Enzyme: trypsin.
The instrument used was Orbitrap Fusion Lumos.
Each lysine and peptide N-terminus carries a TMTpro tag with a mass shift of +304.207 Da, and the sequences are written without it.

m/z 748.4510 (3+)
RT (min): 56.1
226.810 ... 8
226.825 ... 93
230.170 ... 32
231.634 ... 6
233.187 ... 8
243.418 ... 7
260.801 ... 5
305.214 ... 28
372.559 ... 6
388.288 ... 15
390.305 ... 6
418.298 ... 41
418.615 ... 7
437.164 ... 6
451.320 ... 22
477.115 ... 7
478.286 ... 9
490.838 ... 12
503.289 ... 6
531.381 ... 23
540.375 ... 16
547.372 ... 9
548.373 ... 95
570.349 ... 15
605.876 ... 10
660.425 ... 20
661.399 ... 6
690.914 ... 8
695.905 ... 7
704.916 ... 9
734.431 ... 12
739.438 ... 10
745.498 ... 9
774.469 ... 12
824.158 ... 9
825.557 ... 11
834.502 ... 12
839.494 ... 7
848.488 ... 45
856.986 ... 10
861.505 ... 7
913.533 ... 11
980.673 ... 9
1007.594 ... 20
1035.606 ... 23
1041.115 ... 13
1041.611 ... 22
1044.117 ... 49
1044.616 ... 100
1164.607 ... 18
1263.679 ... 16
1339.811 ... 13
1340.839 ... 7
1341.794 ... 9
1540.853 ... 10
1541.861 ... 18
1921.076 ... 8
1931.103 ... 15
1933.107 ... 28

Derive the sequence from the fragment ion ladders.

A precursor at m/z 748.4510 with charge 3+ means a neutral mass of 2242.331 Da.

y ions: C-terminus first, starting mass water plus a proton (19.018):
y1 451.320: +432.302 = K(+304.21)
y2 548.373: +97.053 = P
y3 980.673: +432.300 = K(+304.21)
From the final y ion to the full peptide (MH+): 1262.67 = an open gap

b series, N-terminal residue first, counted from a proton (1.007):
b1 418.298: +417.291 = L/I with the terminal +304.21
b2 531.381: +113.083 = L/I
b3 660.425: +129.044 = E
b4 774.469: +114.044 = N
b5 861.505: +87.036 = S
b(n) 1164.607: +303.102 = an open gap
b(n) 1263.679: +99.072 = V
From the last b ion up to MH+ less water: 961.65 = an open gap

Together the steps give LLENS[303.102]VKPK, with each open stretch written as its mass. Leu and Ile weigh the same, so both are written L.

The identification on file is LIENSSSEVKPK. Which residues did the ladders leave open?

Gap 303.102 -> SSE (303.107)
The peptide's calculated mass is 2242.335 Da.

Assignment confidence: high, 99%
Explained peaks: 451.32 = y1 +K, 548.37 = y2 +P, 980.67 = y3 +K, 490.84 = y3^2, 540.38 = y4^2 +V, 856.99 = y10^2, 913.53 = y11^2 +I, 418.30 = b1 +L, 531.38 = b2 +I, 660.43 = b3 +E, 774.47 = b4 +N, 861.51 = b5 +S, 1164.61 = b8 +SSE, 1263.68 = b9 +V, 848.49 = b10^2 +K, 839.49 = b10-H2O^2, 390.31 = a1, 305.21 = whole tag